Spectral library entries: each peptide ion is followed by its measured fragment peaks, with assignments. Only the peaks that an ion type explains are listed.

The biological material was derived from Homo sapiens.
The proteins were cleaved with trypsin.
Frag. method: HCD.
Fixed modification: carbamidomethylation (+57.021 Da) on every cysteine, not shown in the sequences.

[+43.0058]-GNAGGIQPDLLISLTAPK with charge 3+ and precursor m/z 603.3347
213.086:167 <internal PD>
215.077:880 <b2+>
244.165:714 <y2+>
258.119:194 <a3+>
286.114:295 <b3+>
315.201:184 <y3+>
326.170:170 <internal PDL>
343.137:200 <b4+>
400.156:584 <b5+>
529.340:197 <y5+>
616.366:809 <y6+>
639.876:193 <y12-NH3++>
729.454:1000 <y7+>
842.525:254 <y8+>
1167.704:903 <y11+>
Reliability: 99%

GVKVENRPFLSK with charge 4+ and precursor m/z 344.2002
120.080:46 <imm. F>
129.101:1000 <a2+>
130.085:117 <y1-NH3+>
147.112:123 <y1+>
157.096:44 <b2+>
201.122:29 <internal LS>
216.133:70 <y2-H2O+>
217.133:23 <internal PF-CO>
228.168:26 <internal VK>
234.143:193 <y2+>
245.126:26 <internal PF>
271.149:24 <internal NR>
329.215:26 <y3-H2O+>
347.227:44 <y3+>
382.178:23 <internal ENR-H2O>
384.258:37 <b4+>
392.225:20 <b7++>
400.191:25 <internal ENR>
406.567:36 <y10+++>
422.242:40 <y7-H2O++>
431.248:89 <y7++>
486.764:57 <y8-H2O++>
495.769:56 <y8++>
496.269:81 <b5-NH3+>
499.261:47 <internal VENR>
514.284:24 <b9++>
515.271:29 <internal NRPF>
536.299:27 <y9-H2O++>
536.797:32 <y9-H2O++ iso1>
545.303:110 <y9++>
545.804:140 <y9++ iso1>
591.349:36 <y5+>
861.480:28 <y7+>
Reliability: 99%